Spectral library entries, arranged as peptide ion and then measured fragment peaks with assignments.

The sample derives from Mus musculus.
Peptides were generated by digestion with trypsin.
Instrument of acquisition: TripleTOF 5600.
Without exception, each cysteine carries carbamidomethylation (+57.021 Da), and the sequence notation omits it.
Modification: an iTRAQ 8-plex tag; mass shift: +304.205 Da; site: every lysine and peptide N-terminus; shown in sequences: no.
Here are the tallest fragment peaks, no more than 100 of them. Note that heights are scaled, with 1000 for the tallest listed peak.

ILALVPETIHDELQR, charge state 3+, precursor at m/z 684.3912
110.073/466(imm H) 136.080/245
143.102/172 145.105/172
147.109/198 159.085/172
160.084/303 161.109/148
162.094/172 166.101/147
171.057/197 175.119/270(y(1))
187.077/147 189.997/172
201.184/400 203.185/203
219.194/235 227.099/270
229.116/147 235.102/147
245.077/172 253.092/172
255.086/172 304.223/123
305.212/344(whole tag) 310.141/172(int. PET-H2O)
319.185/123 328.150/221(int. PET)
330.162/123 382.134/203(int. HDE)
390.299/123(a(1)) 391.238/99
392.244/129 397.268/114
399.197/99(y(6)^2) 404.280/123
416.260/172(y(3)) 418.293/958(b(1))
419.304/99 451.250/99
451.312/192 468.237/130
477.216/99 487.315/99
516.273/106 520.274/147
531.374/614(b(2)) 532.346/147
545.310/304(y(4)) 550.295/111
562.338/174 564.309/400
565.355/172 574.299/148
601.418/148 602.415/1000(b(3))
602.436/393 618.379/130
619.302/147(y(10)^2) 646.387/133
660.318/319 660.340/418(y(5))
677.374/172 693.318/123(int. PETIHD)
700.388/123 715.485/516
715.519/442 751.425/111
779.437/99 780.367/111(y(6)-NH3)
791.460/178 797.378/424
797.400/326(y(6)) 797.443/98
814.560/394(b(5)) 819.450/105
837.444/98 837.502/136
846.379/99 894.447/99
910.477/123(y(7)) 935.443/147
938.616/105 978.583/87
1006.506/99 1011.501/172
1011.530/295(y(8)) 1077.610/87
1116.552/148 1140.590/99
1237.625/638(y(10)) 1238.610/344
1238.658/147 1374.725/49
1381.795/111 1411.679/49
1416.779/98
Posterior probability: 0.99

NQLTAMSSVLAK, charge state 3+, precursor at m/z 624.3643
104.053/116(imm M) 127.087/39
129.102/47 130.086/32
139.087/30 141.092/70
141.102/63 143.104/151
145.100/111 145.109/77
147.109/99 149.116/26
153.109/56 157.061/29
157.134/32 159.113/53(int. SV-CO)
160.088/28 163.111/40
173.092/33(int. TA) 175.091/46(int. AM-CO)
185.164/27 187.108/30(int. SV)
188.150/26 197.130/59
201.070/49 201.183/469
203.085/34(int. AM) 203.184/124
205.191/65 210.127/39
213.115/31 215.121/92
219.081/35 219.193/339
221.194/82 223.201/50
233.132/60 256.130/68
270.092/55 272.106/48
274.160/65 288.102/43
302.161/26 304.169/71
305.211/138(whole tag) 322.238/26
325.188/43 355.192/55
381.225/124 391.256/32(a(1))
393.743/32 416.745/40
417.253/44 419.254/495(b(1))
420.245/32 436.279/171
450.313/49 451.316/717(y(1))
490.287/26 519.314/129(a(2))
521.352/58 522.353/846(y(2))
530.282/54(b(2)-NH3) 546.309/62
547.311/936(b(2)) 547.334/29
632.401/113(a(3)) 634.351/32
635.436/605(y(3)) 659.393/28
660.399/571(b(3)) 717.412/113
726.406/117 733.446/33(a(4))
734.506/71(y(4)) 742.436/27
743.434/834(b(4)-H2O) 747.429/34
760.437/26 761.443/394(b(4))
788.454/47 804.484/94(a(5))
814.469/529(b(5)-H2O) 821.540/66(y(5))
831.483/51 832.481/1000(b(5))
908.567/52(y(6)) 935.525/38(a(6))
963.520/201(b(6)) 1032.536/147
1032.545/31(b(7)-H2O) 1050.548/49(b(7))
1101.563/165 1101.597/44
1119.575/515(b(8)-H2O) 1137.573/95(b(8))
1137.613/34 1218.630/36
1218.657/39 1236.657/33(b(9))
Posterior probability: 0.99

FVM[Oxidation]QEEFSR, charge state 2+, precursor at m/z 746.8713
112.086/22(imm R-NH3) 141.093/57
141.102/21 143.104/53
145.103/47 147.108/57
158.093/37(y(1)-NH3) 159.105/32
160.087/60 175.118/116(y(1))
201.183/99 203.184/79
205.188/19 212.103/19
219.191/62 221.194/33
245.124/55(y(2)-NH3) 262.152/22(y(2))
304.228/29 305.210/57(whole tag)
341.149/22 392.192/44(y(3)-NH3)
409.219/106(y(3)) 424.281/96(a(1))
452.280/372(b(1)) 470.190/26
520.254/27(y(4)-H2O) 523.354/108(a(2))
538.262/124(y(4)) 551.347/117(b(2))
592.271/31 634.385/48(b(3)-CH4SO)
667.298/31(y(5)) 667.323/20
720.324/30 721.316/30
762.452/21 777.354/28(y(6)-H2O)
777.377/22 778.323/37(y(6)-NH3)
778.351/62 793.355/23
795.362/78(y(6)) 821.340/24
851.383/26 878.393/224(y(7)-CH4SO)
878.424/67 888.386/20
891.469/24 891.502/26
935.437/21 942.403/52(y(7))
960.432/19 977.464/311(y(8)-CH4SO)
977.492/89 987.432/31
987.463/28 1020.522/46(b(6)-CH4SO)
1039.494/29 1041.460/70(y(8))
1041.484/48 1082.520/22
1084.523/44(b(6)) 1106.531/21
1107.507/25 1124.537/766
1125.511/68 1125.572/74
1170.526/27 1188.497/81
1188.542/186 1188.578/59
1208.527/24 1208.565/58
1210.560/85 1210.591/28
1263.625/21 1264.603/24
1266.609/23 1268.637/23
1270.644/20 1280.613/29
1282.597/37 1282.634/77
1282.670/39 1284.637/74
1285.676/39 1286.619/19
1286.653/69 1288.645/34
1331.632/19 1343.695/22
1344.628/23 1346.626/21
1346.661/24 1428.736/990
1474.737/41 1477.707/26
1491.909/20 1492.739/1000(precursor)
Posterior probability: 0.99

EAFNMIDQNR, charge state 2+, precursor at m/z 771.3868
110.071/13 141.091/22
141.100/29 143.098/20
145.107/27 147.107/33
158.088/26 160.087/42
162.092/14 175.118/66(y(1))
201.183/67 203.184/40
219.193/39 221.194/33
244.090/19 246.092/13
262.120/26 272.134/26(y(2)-NH3)
303.179/30 305.210/29(whole tag)
315.111/13 333.152/15(int. AFN)
366.136/20 376.248/19
382.181/16 383.176/14
399.210/29(y(3)-H2O) 400.198/19(y(3)-NH3)
406.259/24(a(1)) 417.221/297(y(3))
433.250/14 434.253/213(b(1))
435.231/23 435.262/14
451.309/14 477.295/17(a(2))
481.170/13 505.271/25
505.291/88(b(2)) 515.210/14
532.244/44(y(4)) 532.266/15
548.214/17 579.367/14
588.310/18 624.362/20(a(3))
645.329/25(y(5)) 645.346/13
652.335/20 652.355/26(b(3))
652.374/26 762.876/19(precursor-NH3^2)
766.403/99(b(4)) 776.367/24(y(6))
869.466/19 873.380/17(y(7)-NH3)
873.406/17 890.385/13
890.414/51(y(7)) 897.448/51(b(5))
1010.519/26(b(6)) 1010.539/16
1010.560/15 1020.495/18
1037.467/52 1037.490/66(y(8))
1108.470/21 1108.526/251(y(9))
1109.502/19 1109.557/20
1125.549/75(b(7)) 1125.576/29
1125.602/17 1219.555/28
1220.541/23 1220.577/16
1236.637/48 1237.541/161
1237.576/438 1321.583/32
1323.572/40 1323.609/35
1323.639/21 1377.655/45
1379.685/14 1383.639/32
1383.685/17 1393.684/17
1395.638/39 1395.682/54
1397.608/20 1397.651/37
1397.689/51 1400.672/17
1401.681/73 1402.660/14
1523.757/50 1524.801/18
1536.926/19 1541.765/1000(precursor)
Posterior probability: 0.99